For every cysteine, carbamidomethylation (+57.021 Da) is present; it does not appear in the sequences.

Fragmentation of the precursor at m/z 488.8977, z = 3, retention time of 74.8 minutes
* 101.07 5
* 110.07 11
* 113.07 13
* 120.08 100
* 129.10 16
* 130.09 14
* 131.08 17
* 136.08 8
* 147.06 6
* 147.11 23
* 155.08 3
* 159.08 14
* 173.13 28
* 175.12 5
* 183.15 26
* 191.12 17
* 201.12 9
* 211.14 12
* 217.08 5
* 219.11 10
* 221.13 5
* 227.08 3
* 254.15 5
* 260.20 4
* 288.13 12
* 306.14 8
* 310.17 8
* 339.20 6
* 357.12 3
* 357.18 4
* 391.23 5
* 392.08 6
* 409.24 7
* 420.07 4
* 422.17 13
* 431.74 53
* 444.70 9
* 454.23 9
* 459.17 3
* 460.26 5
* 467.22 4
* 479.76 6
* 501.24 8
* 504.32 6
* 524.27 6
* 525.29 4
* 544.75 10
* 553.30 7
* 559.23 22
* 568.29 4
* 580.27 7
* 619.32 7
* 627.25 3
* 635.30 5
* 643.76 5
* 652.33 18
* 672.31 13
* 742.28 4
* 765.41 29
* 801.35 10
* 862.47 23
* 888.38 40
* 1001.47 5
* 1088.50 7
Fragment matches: {"110.07": "immonium H", "120.08": "immonium F", "129.10": "y1-H2O", "130.09": "y1-NH3", "131.08": "a2", "147.11": "y1", "159.08": "b2", "173.13": "int. SL-CO", "191.12": "int. FA-CO", "201.12": "int. SL", "217.08": "int. SE", "219.11": "int. FA", "288.13": "b3-H2O", "306.14": "b3", "422.17": "y3", "444.70": "y7^2", "467.22": "int. SELH", "501.24": "y8^2", "544.75": "y9^2", "559.23": "y4", "580.27": "y10^2", "672.31": "y5", "801.35": "y6", "888.38": "y7", "1001.47": "y8", "1088.50": "y9"}
Peptide call: GTFASLSELHCDK - 99%
Mods: only the fixed ones
Monoisotopic mass: 1463.6715 Da
Matched intensity: 56%
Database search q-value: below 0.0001
Observed mass: 1463.671 Da
Order taken from the database: G1-T2, C11-D12

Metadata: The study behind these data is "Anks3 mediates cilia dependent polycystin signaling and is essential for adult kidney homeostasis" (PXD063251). Source organism: Mus musculus. The sample: strain: Pkd1 flox/flox; Pax8rtTA; TetOCre; material: primary kidney cell culture; extract: anti-Anks3 immunoprecipitate, 75 kDa gel band. The digestion used trypsin. Run on Q Exactive Plus.